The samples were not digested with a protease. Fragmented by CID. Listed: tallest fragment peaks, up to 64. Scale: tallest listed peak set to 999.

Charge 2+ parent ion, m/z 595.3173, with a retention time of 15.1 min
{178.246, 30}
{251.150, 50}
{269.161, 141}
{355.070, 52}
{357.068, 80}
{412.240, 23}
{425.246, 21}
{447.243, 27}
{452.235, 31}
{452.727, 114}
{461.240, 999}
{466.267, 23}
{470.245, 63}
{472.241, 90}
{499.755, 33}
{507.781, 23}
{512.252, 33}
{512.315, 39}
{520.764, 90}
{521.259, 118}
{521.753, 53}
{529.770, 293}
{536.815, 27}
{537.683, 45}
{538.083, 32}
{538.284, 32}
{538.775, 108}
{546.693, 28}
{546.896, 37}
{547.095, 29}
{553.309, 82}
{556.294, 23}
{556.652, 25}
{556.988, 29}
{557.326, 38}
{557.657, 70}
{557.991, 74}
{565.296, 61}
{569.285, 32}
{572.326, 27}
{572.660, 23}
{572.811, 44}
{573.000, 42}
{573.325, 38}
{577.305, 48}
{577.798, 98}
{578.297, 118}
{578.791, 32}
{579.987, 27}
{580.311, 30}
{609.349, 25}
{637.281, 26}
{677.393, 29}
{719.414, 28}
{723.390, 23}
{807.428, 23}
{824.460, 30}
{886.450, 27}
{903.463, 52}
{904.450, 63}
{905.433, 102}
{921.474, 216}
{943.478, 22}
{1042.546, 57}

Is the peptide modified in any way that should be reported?
None.

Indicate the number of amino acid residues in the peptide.
Peptide length = 9 residues.

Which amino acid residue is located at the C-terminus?
It is leucine or isoleucine (L/I).

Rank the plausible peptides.
KRFMRSDHL
P(correct): 0.99

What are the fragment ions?
251.150 -> y2-H2O | 269.161 -> y2 | 452.235 -> b7-H2O++ | 452.727 -> b7-NH3++ | 461.240 -> b7++ | 520.764 -> b8-H2O++ | 521.259 -> b8-NH3++ | 529.770 -> b8++ | 719.414 -> b5 | 903.463 -> b7-H2O | 904.450 -> b7-NH3 | 905.433 -> y7 | 921.474 -> b7